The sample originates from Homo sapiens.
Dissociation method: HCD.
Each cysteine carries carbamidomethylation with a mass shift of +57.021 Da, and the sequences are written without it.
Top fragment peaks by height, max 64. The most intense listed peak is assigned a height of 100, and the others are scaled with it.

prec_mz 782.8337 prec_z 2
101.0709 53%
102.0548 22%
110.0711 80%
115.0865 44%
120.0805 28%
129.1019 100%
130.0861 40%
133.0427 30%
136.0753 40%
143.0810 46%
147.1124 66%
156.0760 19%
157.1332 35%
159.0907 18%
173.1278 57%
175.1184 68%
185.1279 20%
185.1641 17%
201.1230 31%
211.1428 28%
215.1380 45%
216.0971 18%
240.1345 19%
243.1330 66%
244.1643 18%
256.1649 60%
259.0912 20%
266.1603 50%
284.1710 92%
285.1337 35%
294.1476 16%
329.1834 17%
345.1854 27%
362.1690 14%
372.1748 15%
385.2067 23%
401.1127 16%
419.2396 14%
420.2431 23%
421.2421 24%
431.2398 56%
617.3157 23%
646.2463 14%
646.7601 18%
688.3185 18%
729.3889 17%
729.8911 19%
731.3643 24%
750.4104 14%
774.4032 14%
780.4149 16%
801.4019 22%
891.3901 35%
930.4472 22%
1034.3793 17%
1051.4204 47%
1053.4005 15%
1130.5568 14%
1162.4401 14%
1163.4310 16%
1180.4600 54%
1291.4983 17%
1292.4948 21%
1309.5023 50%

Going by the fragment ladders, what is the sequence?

Neutral mass 1563.653 Da (precursor m/z 782.8337, 2+).

y-ion ladder, read starting at the C-terminus, from H2O plus a proton (19.018):
y1 147.1124: +128.0946 = K
y2 284.1710: +137.0586 = H
y3 431.2398: +147.0688 = F
y4 617.3157: +186.0759 = W
y5 731.3643: +114.0486 = N
y6 891.3901: +160.0258 = C(+57.02)
y7 1051.4204: +160.0303 = C(+57.02)
y8 1180.4600: +129.0396 = E
y9 1309.5023: +129.0423 = E
Delta mass, final y ion to intact peptide (MH+): 255.16 = a gap that could be R + V

b ladder from the N-terminus, baseline proton = 1.007:
b2 143.0810: +142.0737 = a gap consistent with A + A
b3 256.1649: +113.0839 = L/I
b4 385.2067: +129.0418 = E

Partial sequence: {142.0737}LEECCNWFHK. L stands for leucine or isoleucine, which have the same mass.

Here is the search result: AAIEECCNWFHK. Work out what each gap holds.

AA weighs 142.074, for the gap of 142.0737.
Whole peptide: calculated 1563.660 Da, measured 1563.653.

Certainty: near certain
Explained peaks: 102.05 [Imm-E]; 110.07 [Imm-H]; 115.09 [a2]; 120.08 [Imm-F]; 129.10 [y1-H2O]; 130.09 [y1-NH3]; 133.04 [Imm-C(cam)]; 143.08 [b2]; 147.11 [y1]; 157.13 [int(AI-CO)]; 159.09 [Imm-W]; 185.13 [int(AI)]; 215.14 [int(IE-CO)]; 243.13 [int(IE)]; 256.16 [b3]; 259.09 [int(EE)]; 266.16 [y2-H2O]; 284.17 [y2]; 285.13 [int(FH)]; 372.17 [int(IEE)]; 385.21 [b4]; 431.24 [y3]; 617.32 [y4]; 646.25 [y9-H2O²⁺]; 731.36 [y5]; 891.39 [y6]; 1051.42 [y7]; 1163.43 [y8-NH3]; 1180.46 [y8]; 1291.50 [y9-H2O]; 1292.49 [y9-H2O 13C]; 1309.50 [y9]